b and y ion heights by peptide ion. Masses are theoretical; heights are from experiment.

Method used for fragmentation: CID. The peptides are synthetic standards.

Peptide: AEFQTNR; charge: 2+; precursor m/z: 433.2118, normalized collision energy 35
(175.119, 67) (y1) / (201.087, 367) (b2) / (289.162, 81) (y2) / (333.172, 665) (y5^2) / (348.155, 126) (b3) / (390.210, 305) (y3) / (397.693, 41) (y6^2) / (476.214, 78) (b4) / (518.268, 253) (y4) / (577.262, 37) (b5) /
(665.337, 999) (y5) / (691.305, 18) (b6) / (794.379, 4) (y6)

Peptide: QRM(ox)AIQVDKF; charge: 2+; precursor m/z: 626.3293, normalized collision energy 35
(285.167, 95) (b2) / (294.181, 886) (y2) / (372.695, 36) (b6^2) / (375.213, 11) (y6^2) / (409.208, 413) (y3) / (410.732, 47) (y7^2) / (422.229, 41) (b7^2) / (432.202, 30) (b3) / (479.742, 353) (b8^2) / (484.250, 42) (y8^2) /
(503.239, 128) (b4) / (508.277, 479) (y4) / (543.790, 825) (b9^2) / (562.300, 335) (y9^2) / (636.335, 97) (y5) / (744.382, 483) (b6) / (749.419, 54) (y6) / (820.456, 36) (y7) / (843.451, 785) (b7) / (958.477, 999) (b8) /
(967.492, 55) (y8) / (1086.572, 80) (b9) / (1123.593, 7) (y9)

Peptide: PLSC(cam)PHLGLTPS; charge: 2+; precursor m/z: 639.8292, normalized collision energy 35
(203.103, 357) (y2) / (211.144, 65) (b2) / (298.176, 28) (b3) / (304.150, 116) (y3) / (346.663, 4) (b6^2) / (403.205, 15) (b7^2) / (417.234, 2) (y4) / (431.716, 11) (b8^2) / (458.207, 79) (b4) / (474.256, 45) (y5) /
(488.258, 38) (b9^2) / (534.761, 43) (y10^2) / (538.781, 244) (b10^2) / (555.260, 5) (b5) / (587.308, 119) (b11^2) / (587.340, 119) (y6) / (591.303, 24) (y11^2) / (692.318, 79) (b6) / (724.399, 15) (y7) / (805.403, 178) (b7) /
(821.452, 196) (y8) / (862.424, 25) (b8) / (975.508, 271) (b9) / (981.482, 72) (y9) / (1068.514, 490) (y10) / (1076.556, 999) (b10) / (1181.598, 26) (y11)

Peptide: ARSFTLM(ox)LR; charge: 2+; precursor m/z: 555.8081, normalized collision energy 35
(175.119, 918) (y1) / (228.146, 540) (b2) / (231.627, 28) (b4^2) / (282.150, 58) (b5^2) / (288.203, 340) (y2) / (315.178, 170) (b3) / (325.189, 79) (y5^2) / (412.210, 166) (b7^2) / (435.238, 455) (y3) / (442.239, 515) (y7^2) /
(462.246, 270) (b4) / (468.752, 232) (b8^2) / (520.289, 411) (y8^2) / (548.323, 706) (y4) / (563.294, 194) (b5) / (649.370, 430) (y5) / (676.378, 593) (b6) / (796.439, 353) (y6) / (823.413, 598) (b7) / (883.471, 999) (y7) /
(936.497, 712) (b8) / (1039.572, 6) (y8)

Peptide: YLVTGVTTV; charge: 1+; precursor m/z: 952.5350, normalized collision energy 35
(277.155, 21) (b2) / (320.182, 23) (y3) / (376.223, 61) (b3) / (476.271, 62) (y5) / (477.271, 55) (b4) / (534.292, 370) (b5) / (577.319, 387) (y6) / (633.361, 999) (b6) / (676.388, 130) (y7) / (734.408, 636) (b7) /
(789.472, 48) (y8) / (835.456, 659) (b8)

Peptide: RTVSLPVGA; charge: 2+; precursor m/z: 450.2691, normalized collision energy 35
(147.076, 220) (y2) / (222.632, 1) (b4^2) / (246.145, 12) (y3) / (258.156, 6) (b2) / (279.174, 2) (b5^2) / (327.700, 312) (b6^2) / (343.198, 889) (y4) / (357.224, 50) (b3) / (377.235, 251) (b7^2) / (405.745, 996) (b8^2) /
(444.257, 22) (b4) / (456.282, 32) (y5) / (543.314, 25) (y6) / (557.341, 999) (b5) / (642.382, 6) (y7) / (654.393, 15) (b6) / (743.430, 1) (y8) / (753.462, 792) (b7) / (810.483, 54) (b8)

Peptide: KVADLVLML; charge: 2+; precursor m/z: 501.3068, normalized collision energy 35
(228.171, 11) (b2) / (263.142, 428) (y2) / (264.163, 62) (b5^2) / (299.208, 29) (b3) / (370.239, 215) (b7^2) / (376.226, 218) (y3) / (414.235, 77) (b4) / (435.760, 999) (b8^2) / (475.295, 162) (y4) / (527.319, 125) (b5) /
(588.379, 20) (y5) / (626.387, 393) (b6) / (703.406, 50) (y6) / (739.471, 901) (b7) / (774.443, 34) (y7) / (870.512, 744) (b8) / (873.511, 17) (y8)

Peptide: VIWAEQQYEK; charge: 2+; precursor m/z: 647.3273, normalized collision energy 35
(213.160, 78) (b2) / (276.155, 43) (y2) / (348.172, 18) (y5^2) / (399.239, 167) (b3) / (439.219, 99) (y3) / (448.211, 18) (y7^2) / (470.276, 134) (b4) / (541.251, 999) (y8^2) / (567.277, 99) (y4) / (597.793, 169) (y9^2) /
(599.319, 172) (b5) / (695.336, 159) (y5) / (727.377, 62) (b6) / (824.378, 288) (y6) / (855.436, 95) (b7) / (895.416, 302) (y7) / (1018.499, 90) (b8) / (1081.495, 636) (y8) / (1147.542, 116) (b9)

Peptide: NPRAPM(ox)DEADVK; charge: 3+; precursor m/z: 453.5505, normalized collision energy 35
(147.113, 41) (y1) / (181.108, 2) (y3^2) / (184.606, 12) (b3^2) / (212.103, 15) (b2) / (216.626, 24) (y4^2) / (220.124, 4) (b4^2) / (246.181, 602) (y2) / (268.651, 31) (b5^2) / (281.148, 3) (y5^2) / (338.661, 20) (y6^2) /
(342.168, 126) (b6^2) / (368.204, 51) (b3) / (399.682, 36) (b7^2) / (412.179, 43) (y7^2) / (432.245, 302) (y4) / (439.241, 124) (b4) / (460.705, 58) (y8^2) / (464.203, 81) (b8^2) / (496.224, 70) (y9^2) / (499.722, 37) (b9^2) /
(536.294, 6) (b5) / (557.235, 999) (b10^2) / (561.288, 78) (y5) / (574.274, 167) (y10^2) / (606.769, 44) (b11^2) / (622.801, 409) (y11^2) / (676.315, 324) (y6) / (683.329, 25) (b6) / (798.356, 10) (b7) / (823.350, 18) (y7) /
(920.403, 3) (y8) / (927.399, 2) (b8) / (991.440, 1) (y9) / (998.436, 1) (b9) / (1113.463, 1) (b10)

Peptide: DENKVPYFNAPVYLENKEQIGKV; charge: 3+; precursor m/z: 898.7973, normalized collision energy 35
(303.203, 8) (y3) / (337.198, 4) (y6^2) / (342.172, 10) (b6^2) / (359.120, 11) (b3) / (401.245, 1) (y7^2) / (416.287, 5) (y4) / (458.267, 2) (y8^2) / (487.215, 50) (b4) / (497.237, 1) (b8^2) / (544.345, 6) (y5) /
(554.259, 2) (b9^2) / (579.330, 2) (y10^2) / (586.283, 169) (b5) / (589.777, 8) (b10^2) / (638.304, 2) (b11^2) / (660.862, 10) (y11^2) / (673.388, 8) (y6) / (683.336, 4) (b6) / (710.396, 3) (y12^2) / (758.922, 28) (y13^2) /
(769.370, 4) (b13^2) / (794.441, 10) (y14^2) / (801.483, 8) (y7) / (825.912, 6) (b14^2) / (846.399, 9) (b7) / (851.462, 15) (y15^2) / (890.433, 2) (b15^2) / (915.526, 12) (y8) / (924.996, 20) (y16^2) / (947.455, 1) (b16^2) /
(993.468, 7) (b8) / (1006.528, 15) (y17^2) / (1011.502, 4) (b17^2) / (1044.568, 17) (y9) / (1055.054, 999) (y18^2) / (1076.023, 7) (b18^2) / (1104.589, 196) (y19^2) / (1107.510, 5) (b9) / (1140.053, 23) (b19^2) / (1157.652, 11) (y10) /
(1168.636, 16) (y20^2) / (1178.548, 19) (b10) / (1196.595, 40) (b20^2) / (1225.105, 21) (b21^2) / (1225.658, 21) (y21^2) / (1275.600, 1) (b11) / (1289.153, 1) (b22^2) / (1320.716, 10) (y11) / (1374.669, 6) (b12) / (1419.784, 2) (y12) /
(1516.837, 25) (y13) / (1537.732, 2) (b13) / (1587.874, 2) (y14) / (1650.816, 1) (b14) / (1701.917, 1) (y15) / (1779.859, 2) (b15) / (1848.985, 1) (y16) / (1893.902, 1) (b16)

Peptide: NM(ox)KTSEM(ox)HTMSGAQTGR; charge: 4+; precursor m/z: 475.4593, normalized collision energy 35
(167.098, 26) (y3^2) / (175.119, 18) (y1) / (195.594, 7) (b3^2) / (231.127, 142) (y4^2) / (232.140, 191) (y2) / (246.118, 10) (b4^2) / (262.086, 40) (b2) / (266.646, 28) (y5^2) / (289.634, 14) (b5^2) / (295.156, 2) (y6^2) /
(331.137, 9) (b8^3) / (333.188, 719) (y3) / (338.672, 11) (y7^2) / (354.155, 15) (b6^2) / (390.181, 4) (b3) / (398.178, 62) (y11^3) / (404.193, 8) (y8^2) / (408.500, 72) (b10^3) / (437.511, 181) (b11^3) / (441.192, 78) (y12^3) /
(456.518, 522) (b12^3) / (461.247, 542) (y4) / (470.203, 26) (y13^3) / (480.197, 181) (b13^3) / (491.228, 11) (b4) / (496.202, 8) (b8^2) / (503.886, 6) (y14^3) / (522.883, 452) (b14^3) / (523.246, 452) (y10^2) / (532.284, 90) (y5) /
(546.584, 86) (y15^3) / (546.726, 86) (b9^2) / (556.566, 166) (b15^3) / (575.573, 5) (b16^3) / (578.260, 14) (b5) / (589.305, 16) (y6) / (595.596, 29) (y16^3) / (596.763, 39) (y11^2) / (612.246, 74) (b10^2) / (655.762, 121) (b11^2) /
(661.285, 14) (y12^2) / (676.337, 89) (y7) / (684.273, 999) (b12^2) / (704.801, 25) (y13^2) / (707.303, 42) (b6) / (719.792, 841) (b13^2) / (755.325, 3) (y14^2) / (783.821, 127) (b14^2) / (819.372, 1) (y15^2) / (862.855, 1) (b16^2)